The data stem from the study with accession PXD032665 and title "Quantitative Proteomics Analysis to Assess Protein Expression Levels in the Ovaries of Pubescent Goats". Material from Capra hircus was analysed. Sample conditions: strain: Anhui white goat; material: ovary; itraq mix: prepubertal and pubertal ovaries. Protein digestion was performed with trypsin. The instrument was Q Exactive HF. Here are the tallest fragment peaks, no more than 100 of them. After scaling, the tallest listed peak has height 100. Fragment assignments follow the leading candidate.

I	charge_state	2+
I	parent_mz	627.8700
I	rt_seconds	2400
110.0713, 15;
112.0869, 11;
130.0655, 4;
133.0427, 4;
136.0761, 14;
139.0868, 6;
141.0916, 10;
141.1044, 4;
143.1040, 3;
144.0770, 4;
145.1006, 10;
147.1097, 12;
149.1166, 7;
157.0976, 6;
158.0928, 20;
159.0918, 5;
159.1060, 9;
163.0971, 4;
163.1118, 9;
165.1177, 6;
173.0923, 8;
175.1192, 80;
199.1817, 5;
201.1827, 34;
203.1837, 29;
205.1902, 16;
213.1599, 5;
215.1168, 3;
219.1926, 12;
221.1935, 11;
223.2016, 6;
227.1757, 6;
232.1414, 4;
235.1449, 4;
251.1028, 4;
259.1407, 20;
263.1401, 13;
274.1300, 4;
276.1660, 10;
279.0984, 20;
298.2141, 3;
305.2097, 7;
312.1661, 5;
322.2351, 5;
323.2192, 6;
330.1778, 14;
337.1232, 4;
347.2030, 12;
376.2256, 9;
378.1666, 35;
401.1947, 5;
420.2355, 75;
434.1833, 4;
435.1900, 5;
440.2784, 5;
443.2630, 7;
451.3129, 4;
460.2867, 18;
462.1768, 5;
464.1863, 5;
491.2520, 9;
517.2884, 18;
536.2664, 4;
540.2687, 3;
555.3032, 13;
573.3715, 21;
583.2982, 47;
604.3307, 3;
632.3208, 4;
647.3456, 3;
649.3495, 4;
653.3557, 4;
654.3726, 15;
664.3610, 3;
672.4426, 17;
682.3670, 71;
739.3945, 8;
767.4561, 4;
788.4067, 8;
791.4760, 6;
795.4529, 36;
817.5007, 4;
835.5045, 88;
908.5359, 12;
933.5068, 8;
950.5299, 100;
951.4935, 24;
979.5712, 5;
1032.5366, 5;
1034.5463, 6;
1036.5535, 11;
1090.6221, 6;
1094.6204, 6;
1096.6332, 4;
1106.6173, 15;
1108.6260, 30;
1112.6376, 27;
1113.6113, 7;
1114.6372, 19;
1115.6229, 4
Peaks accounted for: 175.1192 y1+ | 276.1660 y2+ | 347.2030 y3+ | 460.2867 y4+ | 573.3715 y5+ | 672.4426 y6+ | 835.5045 y7+ | 420.2355 b1+ | 583.2982 b2+ | 682.3670 b3+ | 795.4529 b4+ | 908.5359 b5+ | 979.5712 b6+ | 158.0928 y1-NH3+ | 259.1407 y2-NH3+ | 330.1778 y3-NH3+ | 443.2630 y4-NH3+ | 817.5007 y7-H2O+ | 664.3610 b3-H2O+ | 555.3032 a2+ | 654.3726 a3+ | 767.4561 a4+ | 173.0923 int. AT | 199.1817 int. IL-CO | 213.1599 int. VI | 227.1757 int. IL | 235.1449 int. YV-CO | 263.1401 int. YV | 298.2141 int. ILA | 112.0869 immonium R-NH3 | 136.0761 immonium Y | 305.2097 cleaved tag
Hits: {"(+304.21)-DYVILATR": 0.99}
Modified residues: an iTRAQ 8-plex tag on the N-terminus; Formula: C50[13C]7H95N14[15N]O16; Precursor mass error: -2.5 ppm; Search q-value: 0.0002; Protein match: Protein odr-4 homolog (ODR4, A0A452ELZ6); Organism: Capra hircus; Stretches of unproven order: none